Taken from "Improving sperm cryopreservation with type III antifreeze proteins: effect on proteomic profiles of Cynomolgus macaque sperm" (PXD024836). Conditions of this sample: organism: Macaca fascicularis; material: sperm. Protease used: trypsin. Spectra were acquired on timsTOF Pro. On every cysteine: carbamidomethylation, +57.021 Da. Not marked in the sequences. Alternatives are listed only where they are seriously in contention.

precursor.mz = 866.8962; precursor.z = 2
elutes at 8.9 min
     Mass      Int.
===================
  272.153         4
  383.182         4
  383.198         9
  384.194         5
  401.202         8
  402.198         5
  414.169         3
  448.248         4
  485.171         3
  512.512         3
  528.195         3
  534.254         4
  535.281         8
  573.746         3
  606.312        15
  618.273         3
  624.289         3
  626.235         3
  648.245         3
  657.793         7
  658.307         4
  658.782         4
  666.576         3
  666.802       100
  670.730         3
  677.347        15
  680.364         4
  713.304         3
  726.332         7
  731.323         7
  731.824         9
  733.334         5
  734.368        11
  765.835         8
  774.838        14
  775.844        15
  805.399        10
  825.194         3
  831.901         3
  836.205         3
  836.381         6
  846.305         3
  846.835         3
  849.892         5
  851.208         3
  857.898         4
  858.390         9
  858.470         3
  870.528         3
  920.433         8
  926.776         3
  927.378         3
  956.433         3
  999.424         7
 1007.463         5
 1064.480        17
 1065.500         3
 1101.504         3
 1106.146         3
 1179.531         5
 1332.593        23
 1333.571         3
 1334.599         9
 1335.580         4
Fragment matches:
- b3+, 272.153
- b4-H2O+, 383.182
- b4+, 401.202
- y4+, 448.248
- int(PGNGSD), 528.195
- y5+, 535.281
- y6+, 606.312
- y14++, 618.273
- y15-H2O++, 657.793
- y15++, 666.802
- y7+, 677.347
- b8+, 726.332
- y16++, 731.323
- y16++ 13C, 731.824
- y8+, 734.368
- y17-H2O++, 765.835
- y17++, 774.838
- y9+, 805.399
- prec-H2O++, 857.898
- prec-NH3++, 858.390
- y10+, 920.433
- b11+, 999.424
- y11+, 1007.463
- y12+, 1064.480
- y15+, 1332.593
First choice: ALSEPGNGSDAGAASTTAR
How sure: 0.99
Modifications: none
Molecular formula: C68H113N23O30
Monoisotopic mass: 1731.8024 Da
Backbone bonds with an ion: 13 of 18
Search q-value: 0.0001
Peptide ends: one end was not made by the enzyme